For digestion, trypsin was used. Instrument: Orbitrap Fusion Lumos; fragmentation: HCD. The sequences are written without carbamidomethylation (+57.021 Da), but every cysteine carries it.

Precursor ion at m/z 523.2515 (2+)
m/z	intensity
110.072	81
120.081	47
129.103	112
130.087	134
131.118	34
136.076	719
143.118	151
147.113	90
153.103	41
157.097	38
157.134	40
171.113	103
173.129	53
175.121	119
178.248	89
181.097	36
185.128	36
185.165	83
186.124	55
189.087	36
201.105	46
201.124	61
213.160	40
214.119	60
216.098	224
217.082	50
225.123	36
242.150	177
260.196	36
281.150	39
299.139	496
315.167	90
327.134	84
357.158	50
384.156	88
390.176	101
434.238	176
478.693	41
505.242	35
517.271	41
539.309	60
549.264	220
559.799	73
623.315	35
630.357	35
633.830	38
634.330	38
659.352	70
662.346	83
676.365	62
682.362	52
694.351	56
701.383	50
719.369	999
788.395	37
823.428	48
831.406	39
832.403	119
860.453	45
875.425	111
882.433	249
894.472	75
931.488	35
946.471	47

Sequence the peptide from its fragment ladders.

Precursor m/z = 523.2515, charge = 2+, neutral mass = 1044.488 Da.

In the y series, reading runs from the C-terminus and begins at water plus a proton (19.018):
y1 175.121: +156.103 = R
y(n) 434.238: +259.117 = a gap (could be C(+57.02) + V, or K + M, or M + Q, in either order)
y(n) 549.264: +115.026 = D
y(n) 662.346: +113.082 = L/I
y(n) 719.369: +57.023 = G
y(n) 882.433: +163.064 = Y
Delta mass, final y ion to intact peptide (MH+): 163.06 = Y

The b series is read from the N-terminus and starts from a proton (1.007):
b2 327.134: +326.127 = perhaps Y + Y
b3 384.156: +57.022 = G

What the steps support is YYGLD[259.117 Da]R; they leave the rest open. I and L are not distinguished.

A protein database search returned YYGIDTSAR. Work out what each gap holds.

259.117 Da is TSA, whose residues add up to 259.117.
The peptide's calculated mass is 1044.488 Da.

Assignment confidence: very strong, 99%
Annotated peaks:
- 719.369: y7
- 136.076: immonium Y
- 299.139: a2
- 882.433: y8
- 549.264: y5
- 434.238: y4
- 143.118: internal GI-CO
- 175.121: y1
- 171.113: internal GI
- 384.156: b3
- 327.134: b2
- 662.346: y6
- 217.082: internal DT
- 189.087: internal TS